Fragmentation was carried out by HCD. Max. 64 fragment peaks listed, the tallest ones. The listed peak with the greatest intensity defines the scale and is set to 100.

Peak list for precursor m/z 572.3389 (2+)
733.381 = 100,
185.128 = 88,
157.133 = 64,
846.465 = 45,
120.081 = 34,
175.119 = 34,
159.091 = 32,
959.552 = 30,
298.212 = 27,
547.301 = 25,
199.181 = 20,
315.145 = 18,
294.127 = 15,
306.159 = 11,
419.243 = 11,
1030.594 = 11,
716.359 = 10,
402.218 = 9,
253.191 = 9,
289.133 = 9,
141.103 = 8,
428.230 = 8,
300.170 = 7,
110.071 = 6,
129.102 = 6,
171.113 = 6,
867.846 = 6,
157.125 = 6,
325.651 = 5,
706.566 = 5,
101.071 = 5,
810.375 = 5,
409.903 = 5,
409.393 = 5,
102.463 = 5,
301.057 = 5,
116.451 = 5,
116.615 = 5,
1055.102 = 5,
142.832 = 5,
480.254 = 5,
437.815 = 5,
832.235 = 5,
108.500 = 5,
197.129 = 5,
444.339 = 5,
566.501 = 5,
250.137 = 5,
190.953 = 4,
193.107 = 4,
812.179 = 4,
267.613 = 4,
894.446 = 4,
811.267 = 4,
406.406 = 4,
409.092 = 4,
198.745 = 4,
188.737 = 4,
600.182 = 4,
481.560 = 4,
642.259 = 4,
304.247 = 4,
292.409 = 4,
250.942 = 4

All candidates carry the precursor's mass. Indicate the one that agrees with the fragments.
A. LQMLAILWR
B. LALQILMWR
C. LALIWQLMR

C, sequence LALIWQLMR. b and y ions that find a matching peak: 2 for A, 6 for B and 10 for C.

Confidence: 0.99
Ions assigned:
Imm-Q	101.071
a2+	157.133
Imm-W	159.091
y1+	175.119
b2+	185.128
y2-NH3+	289.133
b3+	298.212
int(IW)	300.170
y2+	306.159
int(WQ)	315.145
y3-NH3+	402.218
y3+	419.243
int(IWQ)	428.230
y4+	547.301
y5-NH3+	716.359
y5+	733.381
y6+	846.465
y7+	959.552
y8+	1030.594